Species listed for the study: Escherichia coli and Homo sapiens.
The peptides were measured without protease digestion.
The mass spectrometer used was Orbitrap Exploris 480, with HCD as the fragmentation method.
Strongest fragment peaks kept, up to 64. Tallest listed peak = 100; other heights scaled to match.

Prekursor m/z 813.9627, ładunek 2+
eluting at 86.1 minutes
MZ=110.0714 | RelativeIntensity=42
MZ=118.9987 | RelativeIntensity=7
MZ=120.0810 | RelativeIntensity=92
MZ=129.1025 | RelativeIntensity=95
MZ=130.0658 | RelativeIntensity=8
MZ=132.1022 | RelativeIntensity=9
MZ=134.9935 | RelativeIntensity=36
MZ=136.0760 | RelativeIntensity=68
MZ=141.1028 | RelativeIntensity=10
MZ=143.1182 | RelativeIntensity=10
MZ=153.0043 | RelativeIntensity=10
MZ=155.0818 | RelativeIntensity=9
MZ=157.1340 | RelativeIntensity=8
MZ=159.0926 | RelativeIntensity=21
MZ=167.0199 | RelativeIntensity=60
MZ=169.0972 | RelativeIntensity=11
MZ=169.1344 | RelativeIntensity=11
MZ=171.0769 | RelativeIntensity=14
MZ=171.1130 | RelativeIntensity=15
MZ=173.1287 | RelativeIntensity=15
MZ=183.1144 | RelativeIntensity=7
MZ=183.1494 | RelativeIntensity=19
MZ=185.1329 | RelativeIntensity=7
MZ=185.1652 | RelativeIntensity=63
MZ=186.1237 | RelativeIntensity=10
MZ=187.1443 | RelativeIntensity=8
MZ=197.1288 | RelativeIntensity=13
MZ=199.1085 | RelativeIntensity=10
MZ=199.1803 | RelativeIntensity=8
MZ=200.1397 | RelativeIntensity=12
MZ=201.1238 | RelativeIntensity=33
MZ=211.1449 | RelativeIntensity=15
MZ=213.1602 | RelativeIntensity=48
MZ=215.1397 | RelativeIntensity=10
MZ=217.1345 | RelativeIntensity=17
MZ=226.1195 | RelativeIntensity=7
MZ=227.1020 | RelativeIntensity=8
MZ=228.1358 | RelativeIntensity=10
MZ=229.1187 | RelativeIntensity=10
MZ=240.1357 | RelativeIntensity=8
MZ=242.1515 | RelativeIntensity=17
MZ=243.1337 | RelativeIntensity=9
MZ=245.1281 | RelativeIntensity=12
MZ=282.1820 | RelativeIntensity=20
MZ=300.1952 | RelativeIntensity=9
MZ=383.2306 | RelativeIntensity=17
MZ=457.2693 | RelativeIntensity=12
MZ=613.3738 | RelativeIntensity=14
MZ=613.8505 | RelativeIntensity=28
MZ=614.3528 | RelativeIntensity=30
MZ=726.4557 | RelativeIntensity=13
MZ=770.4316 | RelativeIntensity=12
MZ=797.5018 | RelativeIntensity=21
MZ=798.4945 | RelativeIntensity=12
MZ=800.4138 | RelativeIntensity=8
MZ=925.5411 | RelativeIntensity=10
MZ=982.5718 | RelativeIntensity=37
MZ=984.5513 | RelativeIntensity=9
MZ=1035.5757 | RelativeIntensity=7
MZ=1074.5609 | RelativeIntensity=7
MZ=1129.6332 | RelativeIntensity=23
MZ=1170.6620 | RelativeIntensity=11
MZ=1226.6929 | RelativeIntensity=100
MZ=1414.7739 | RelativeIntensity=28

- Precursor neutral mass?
  With 1.00728 as the proton mass, (m/z − 1.00728) × 2 = 1625.911 Da.

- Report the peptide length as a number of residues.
  Number of residues: 15.

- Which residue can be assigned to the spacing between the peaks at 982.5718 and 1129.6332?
  The match is phenylalanine (F): gap 147.0614, residue mass 147.0684.

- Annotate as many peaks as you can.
  - immonium F, 120.0810
- int TP-CO, 171.1130
- int LS-CO, 173.1287
- int LS-H2O, 183.1144
- int PL-CO, 183.1494
- a2+, 185.1652
- int TP, 199.1085
- int LS, 201.1238
- int PL, 211.1449
- b2+, 213.1602
- int PF-CO, 217.1345
- y2-H2O+, 229.1187
- int PF, 245.1281
- b3-H2O+, 282.1820
- b3+, 300.1952
- b4-H2O+, 383.2306
- y4+, 457.2693
- y5+, 613.3738
- y11++, 613.8505
- y11++ isotope, 614.3528
- y6+, 726.4557
- y7+, 797.5018
- y8+, 925.5411
- y9+, 982.5718
- y10+, 1129.6332
- b11+, 1170.6620
- y11+, 1226.6929
- y13+, 1414.7739

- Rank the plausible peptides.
  VLSTPFGQALRPLLD (almost certain, 99%)

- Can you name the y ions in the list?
  y4, y5, y6, y7, y8, y9, y10, y11 and y13.

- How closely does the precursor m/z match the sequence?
  Compared with the calculated m/z (813.9643), the error amounts to -2.0 ppm.